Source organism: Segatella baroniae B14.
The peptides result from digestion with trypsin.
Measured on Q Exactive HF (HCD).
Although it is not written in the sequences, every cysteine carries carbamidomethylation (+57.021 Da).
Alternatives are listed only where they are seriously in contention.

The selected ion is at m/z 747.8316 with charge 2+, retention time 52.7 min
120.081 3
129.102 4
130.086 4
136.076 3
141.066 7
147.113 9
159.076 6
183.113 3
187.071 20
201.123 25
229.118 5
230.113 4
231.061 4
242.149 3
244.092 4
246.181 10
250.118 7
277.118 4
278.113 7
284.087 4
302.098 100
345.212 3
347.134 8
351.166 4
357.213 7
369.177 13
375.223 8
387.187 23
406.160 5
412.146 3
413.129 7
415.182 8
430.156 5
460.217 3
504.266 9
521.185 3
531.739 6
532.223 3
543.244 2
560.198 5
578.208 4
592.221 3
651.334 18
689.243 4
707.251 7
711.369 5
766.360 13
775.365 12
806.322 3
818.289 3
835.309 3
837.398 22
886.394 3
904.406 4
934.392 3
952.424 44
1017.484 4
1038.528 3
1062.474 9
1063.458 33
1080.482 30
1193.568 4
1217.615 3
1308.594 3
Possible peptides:
1) ADDIQDADFEEVK (0.99)
Modifications: none
Molecular formula: C63H95N15O27
Monoisotopic mass: 1493.6522 Da
Share of listed intensity explained: 76%
Bonds covered: 11 of 12
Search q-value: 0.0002
Protein match: Chaperone protein DnaK (dnaK, D8DYF6)
Residues the ladder does not order: A1-D2
Assigned peaks:
Imm-F 120.081
y1-H2O 129.102
y1-NH3 130.086
y1 147.113
a2 159.076
b2 187.071
int DI-CO 201.123
int DI 229.118
int DD 231.061
int IQ 242.149
int QD 244.092
y2 246.181
int FE 277.118
b3-H2O 284.087
b3 302.098
y3-H2O 357.213
y3 375.223
a4 387.187
int FEE 406.160
b4 415.182
int QDAD 430.156
y4 504.266
int DFEE 521.185
y9-H2O++ 531.739
b5 543.244
y5 651.334
y6 766.360
y7 837.398
y8 952.424
y9-H2O 1062.474
y9-NH3 1063.458
y9 1080.482
y10 1193.568
y11 1308.594
Further peaks fit a co-eluting peptide: NYSLIEPGM(ox)EPTK (2+, m/z 747.86): b2 278.113, y3 345.212, y7 775.365, y8 904.406, y9 1017.484